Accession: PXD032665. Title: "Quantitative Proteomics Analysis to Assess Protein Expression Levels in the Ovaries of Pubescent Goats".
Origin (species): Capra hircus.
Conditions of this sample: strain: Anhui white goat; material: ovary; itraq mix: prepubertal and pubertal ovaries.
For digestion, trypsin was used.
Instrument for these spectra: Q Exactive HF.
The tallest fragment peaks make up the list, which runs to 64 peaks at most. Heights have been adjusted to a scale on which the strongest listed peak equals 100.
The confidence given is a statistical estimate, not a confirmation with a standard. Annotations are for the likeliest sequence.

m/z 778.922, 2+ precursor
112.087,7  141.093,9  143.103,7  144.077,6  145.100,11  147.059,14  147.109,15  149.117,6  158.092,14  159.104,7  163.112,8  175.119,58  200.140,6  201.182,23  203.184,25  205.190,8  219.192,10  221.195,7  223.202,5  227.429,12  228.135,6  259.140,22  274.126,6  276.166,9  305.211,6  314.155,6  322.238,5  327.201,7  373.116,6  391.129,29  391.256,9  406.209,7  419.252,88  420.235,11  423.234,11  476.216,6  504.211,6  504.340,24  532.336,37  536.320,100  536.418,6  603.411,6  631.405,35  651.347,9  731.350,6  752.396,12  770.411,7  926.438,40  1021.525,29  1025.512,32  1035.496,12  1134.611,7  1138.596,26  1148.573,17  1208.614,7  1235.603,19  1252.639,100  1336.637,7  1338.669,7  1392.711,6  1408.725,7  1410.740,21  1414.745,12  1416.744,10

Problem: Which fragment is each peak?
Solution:
  175.119 y1
  276.166 y2
  423.234 y3
  536.320 y4
  651.347 y5
  752.396 y6
  926.438 y7
  1025.512 y8
  1138.596 y9
  419.252 b1
  532.336 b2
  631.405 b3
  1021.525 b6
  1134.611 b7
  158.092 y1-NH3
  259.140 y2-NH3
  406.209 y3-NH3
  391.256 a1
  504.340 a2
  603.411 a3
  770.411 prec-NH3++
  373.116 int C(pam)TD-H2O
  391.129 int C(pam)TD
  504.211 int C(pam)TDL
  112.087 immonium R-NH3
  305.211 tag ion

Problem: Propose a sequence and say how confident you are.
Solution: (itraq8)-NLVC(pam)TDLFTR
Assignment confidence: good
Alternative assignments: none